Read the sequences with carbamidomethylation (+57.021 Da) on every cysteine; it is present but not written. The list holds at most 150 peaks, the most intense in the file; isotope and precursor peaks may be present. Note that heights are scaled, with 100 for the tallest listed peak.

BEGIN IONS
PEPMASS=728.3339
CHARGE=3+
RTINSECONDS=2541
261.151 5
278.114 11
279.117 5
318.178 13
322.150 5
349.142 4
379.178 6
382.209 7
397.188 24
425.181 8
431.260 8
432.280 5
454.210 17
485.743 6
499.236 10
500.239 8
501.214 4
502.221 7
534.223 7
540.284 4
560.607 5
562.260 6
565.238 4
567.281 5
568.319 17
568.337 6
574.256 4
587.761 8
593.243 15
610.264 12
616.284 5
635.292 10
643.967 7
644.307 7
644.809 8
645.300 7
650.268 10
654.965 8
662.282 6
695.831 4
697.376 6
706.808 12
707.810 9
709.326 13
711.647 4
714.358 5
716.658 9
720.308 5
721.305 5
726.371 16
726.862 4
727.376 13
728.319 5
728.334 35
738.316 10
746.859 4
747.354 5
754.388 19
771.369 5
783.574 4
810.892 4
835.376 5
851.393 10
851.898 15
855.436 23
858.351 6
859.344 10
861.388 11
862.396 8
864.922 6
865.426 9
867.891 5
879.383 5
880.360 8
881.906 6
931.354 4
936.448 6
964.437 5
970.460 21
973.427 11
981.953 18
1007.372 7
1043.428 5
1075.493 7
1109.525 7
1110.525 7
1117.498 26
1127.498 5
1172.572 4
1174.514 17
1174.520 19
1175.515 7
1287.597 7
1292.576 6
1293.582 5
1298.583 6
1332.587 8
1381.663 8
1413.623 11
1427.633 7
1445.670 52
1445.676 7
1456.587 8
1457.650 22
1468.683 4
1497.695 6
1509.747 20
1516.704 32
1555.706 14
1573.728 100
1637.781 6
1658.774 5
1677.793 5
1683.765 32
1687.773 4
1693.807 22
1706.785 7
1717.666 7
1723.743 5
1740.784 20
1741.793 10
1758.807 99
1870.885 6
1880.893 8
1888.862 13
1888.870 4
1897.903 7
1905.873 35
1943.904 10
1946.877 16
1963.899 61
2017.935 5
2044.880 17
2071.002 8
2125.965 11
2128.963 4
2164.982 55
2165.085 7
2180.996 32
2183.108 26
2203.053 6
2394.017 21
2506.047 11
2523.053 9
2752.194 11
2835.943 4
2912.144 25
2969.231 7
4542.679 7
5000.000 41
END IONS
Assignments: 261.15 y2 +NK | 318.18 y3 +G | 431.26 y4 +L | 568.32 y5 +H | 754.39 y7 +GE | 855.44 y8 +T | 970.46 y9 +D | 1117.50 y10 +M(ox) | 1174.51 y11 +G | 587.76 y11²⁺ | 1287.60 y12 +L | 1445.67 y14 +GT | 1516.70 y15 +A | 1573.73 y16 +G | 851.39 y17²⁺ +Q | 1758.81 y18 +G | 1905.87 y19 +F | 981.95 y20²⁺ +G | 2125.97 y21 +Y | 709.33 y21³⁺ | 278.11 b3 +GYG | 425.18 b4 +F | 610.26 b6 +GQ | 738.32 b8 +GA | 1110.53 y11-CH4SO | 635.29 y12-H2O²⁺ | 1381.66 y14-CH4SO | 1555.71 y16-H2O | 1637.78 y17-CH4SO | 1683.77 y17-H2O | 1740.78 y18-H2O | 1888.86 y19-NH3 | 973.43 y20-NH3²⁺ | 593.24 b6-NH3 | 720.31 b8-H2O | 721.31 b8-NH3 | 397.19 a4 | 728.33 precursor³⁺ | 279.12 b3 M+1 | 851.90 y17²⁺ M+1 | 1175.52 y11 M+1 | 1741.79 y18-H2O M+1
Best match: GYGFGQGAGTLGM(ox)DTGEHLGNK
Certainty: firm
Other possibilities: none in contention
PTMs: oxidation on M13 | Formula: C92H139N27O33S | Theoretical neutral mass: 2181.9749 Da | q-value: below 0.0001 | Order not shown by the fragments: G9-T10, G16-E17, N21-K22

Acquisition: organism=Adineta vaga. Experimental condition: material: whole animal soluble protein extract. enzyme=trypsin. Instrument used: timsTOF Pro.